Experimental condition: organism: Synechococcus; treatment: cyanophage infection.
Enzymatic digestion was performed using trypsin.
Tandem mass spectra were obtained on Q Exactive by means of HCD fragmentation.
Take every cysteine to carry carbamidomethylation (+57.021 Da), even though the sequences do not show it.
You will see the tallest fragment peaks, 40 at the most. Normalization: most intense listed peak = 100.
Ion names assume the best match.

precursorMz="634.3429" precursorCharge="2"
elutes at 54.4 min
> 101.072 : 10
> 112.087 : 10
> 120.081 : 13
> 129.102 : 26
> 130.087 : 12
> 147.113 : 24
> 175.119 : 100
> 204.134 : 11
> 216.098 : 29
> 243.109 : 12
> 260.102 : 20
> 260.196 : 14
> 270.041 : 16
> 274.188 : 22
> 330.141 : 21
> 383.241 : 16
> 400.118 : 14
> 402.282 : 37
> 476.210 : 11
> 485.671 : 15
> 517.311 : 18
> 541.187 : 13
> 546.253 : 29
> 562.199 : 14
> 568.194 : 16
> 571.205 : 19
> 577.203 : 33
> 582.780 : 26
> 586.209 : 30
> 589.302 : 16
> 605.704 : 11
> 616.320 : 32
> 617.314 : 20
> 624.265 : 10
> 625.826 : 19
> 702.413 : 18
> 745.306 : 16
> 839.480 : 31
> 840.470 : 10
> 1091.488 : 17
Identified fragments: Imm-Q (101.072), y1-18 (129.102), y1-17 (130.087), y1 (147.113), b2 (216.098), y2 (260.196), b3 (330.141), prec-17^2 (625.826), y6 (702.413)
Potential peptides: {"TNNVHTNVQLK": "99%"}
Chemical formula: C53H90N18O18 | Specificity: one end was not made by the enzyme